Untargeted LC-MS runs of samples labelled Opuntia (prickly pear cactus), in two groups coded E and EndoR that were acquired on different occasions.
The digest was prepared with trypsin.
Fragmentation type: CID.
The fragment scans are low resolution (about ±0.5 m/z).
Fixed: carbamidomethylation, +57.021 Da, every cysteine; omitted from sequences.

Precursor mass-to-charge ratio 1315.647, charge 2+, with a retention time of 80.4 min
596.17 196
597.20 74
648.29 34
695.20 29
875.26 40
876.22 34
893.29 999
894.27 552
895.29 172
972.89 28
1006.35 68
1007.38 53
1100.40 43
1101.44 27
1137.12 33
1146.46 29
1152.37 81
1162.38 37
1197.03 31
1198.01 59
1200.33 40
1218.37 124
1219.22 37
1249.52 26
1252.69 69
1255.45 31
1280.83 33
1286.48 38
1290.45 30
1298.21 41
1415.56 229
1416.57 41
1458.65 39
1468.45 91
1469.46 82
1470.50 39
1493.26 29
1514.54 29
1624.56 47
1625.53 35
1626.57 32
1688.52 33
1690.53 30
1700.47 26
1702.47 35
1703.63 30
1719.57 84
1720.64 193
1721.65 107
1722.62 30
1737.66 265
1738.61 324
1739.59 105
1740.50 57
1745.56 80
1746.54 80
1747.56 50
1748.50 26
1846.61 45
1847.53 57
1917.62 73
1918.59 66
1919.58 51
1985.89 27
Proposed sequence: TSLVNVVATGGYSEDMIPTVGFNMK 99%
Matched intensity: 62%
Precursor neutral mass: 2629.279 Da
Order not shown by the fragments: T1-A8, G11-Y12, E14-M16, P18-K25
Fragment matches:
596.17 196 y5 or b6-H2O
597.20 74 unknown
648.29 34 unknown
695.20 29 unknown
875.26 40 y8-H2O
876.22 34 unknown
893.29 999 y8
894.27 552 y8 M+1
895.29 172 unknown
972.89 28 unknown
1006.35 68 y9
1007.38 53 y9 M+1
1100.40 43 unknown
1101.44 27 unknown
1137.12 33 unknown
1146.46 29 unknown
1152.37 81 unknown
1162.38 37 b12
1197.03 31 unknown
1198.01 59 unknown
1200.33 40 unknown
1218.37 124 unknown
1219.22 37 unknown
1249.52 26 b13
1252.69 69 unknown
1255.45 31 unknown
1280.83 33 unknown
1286.48 38 unknown
1290.45 30 unknown
1298.21 41 unknown
1415.56 229 unknown
1416.57 41 unknown
1458.65 39 unknown
1468.45 91 y13
1469.46 82 y13 M+1
1470.50 39 unknown
1493.26 29 unknown
1514.54 29 unknown
1624.56 47 b16
1625.53 35 b16 M+1
1626.57 32 unknown
1688.52 33 y15
1690.53 30 unknown
1700.47 26 unknown
1702.47 35 unknown
1703.63 30 unknown
1719.57 84 b17-H2O
1720.64 193 b17-NH3
1721.65 107 b17-NH3 M+1
1722.62 30 unknown
1737.66 265 b17
1738.61 324 b17 M+1
1739.59 105 unknown
1740.50 57 unknown
1745.56 80 y16
1746.54 80 y16 M+1
1747.56 50 unknown
1748.50 26 unknown
1846.61 45 y17
1847.53 57 y17 M+1
1917.62 73 unknown
1918.59 66 unknown
1919.58 51 unknown
1985.89 27 unknown